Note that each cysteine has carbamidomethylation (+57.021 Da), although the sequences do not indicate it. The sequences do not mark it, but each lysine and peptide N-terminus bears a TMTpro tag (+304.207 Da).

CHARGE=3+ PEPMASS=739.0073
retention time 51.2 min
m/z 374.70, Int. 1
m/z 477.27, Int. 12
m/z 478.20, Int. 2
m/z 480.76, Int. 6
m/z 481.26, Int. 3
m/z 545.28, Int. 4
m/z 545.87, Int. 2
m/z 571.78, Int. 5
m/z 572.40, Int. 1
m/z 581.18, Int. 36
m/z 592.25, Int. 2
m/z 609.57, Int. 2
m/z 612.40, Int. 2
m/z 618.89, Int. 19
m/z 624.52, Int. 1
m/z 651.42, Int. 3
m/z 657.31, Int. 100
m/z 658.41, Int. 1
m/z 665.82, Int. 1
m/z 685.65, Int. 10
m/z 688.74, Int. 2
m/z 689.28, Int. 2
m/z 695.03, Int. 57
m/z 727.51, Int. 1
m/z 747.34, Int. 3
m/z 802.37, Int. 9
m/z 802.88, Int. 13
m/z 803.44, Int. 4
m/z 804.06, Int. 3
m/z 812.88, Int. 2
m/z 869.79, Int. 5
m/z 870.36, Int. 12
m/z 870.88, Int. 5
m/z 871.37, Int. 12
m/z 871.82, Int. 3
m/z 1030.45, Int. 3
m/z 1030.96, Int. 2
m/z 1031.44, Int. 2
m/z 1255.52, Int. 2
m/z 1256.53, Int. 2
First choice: GDDRPDEGPSSGEHIDLD (99%)
Formula: C84[13C]7H140N24[15N]2O38 | Theoretical neutral mass: 2213.9997 Da | Precursor error: +0.1 ppm | Intensity explained: 51% | Protein's organism: Streptomyces formicae | Observed mass: 2214.000 Da | Stretches of unproven order: G1-D2, R4-P5, G8-E13, I15-L17
Peaks accounted for: 477.27 (b2), 478.20 (b2 M+1), 480.76 (b6(2+)), 545.28 (b7(2+)), 581.18 (b14(3+)), 592.25 (b3), 618.89 (y17(3+) or b15(3+)), 685.65 (y13(2+)), 695.03 (b17(3+)), 802.37 (b13(2+)), 870.36 (y16(2+)), 871.37 (b14(2+)), 1255.52 (y12), 1256.53 (y12 M+1)

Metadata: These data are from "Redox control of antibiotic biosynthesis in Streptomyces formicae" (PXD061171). The biological material was derived from Streptomyces formicae. Conditions of this sample: material: whole-cell biomass; medium: SFM agar; time: 5 days growth. The proteins were cleaved with trypsin. For these measurements the instrument was Orbitrap Eclipse and fragmentation was done by CID. Low-resolution MS/MS; allow 0.5 m/z on fragment masses.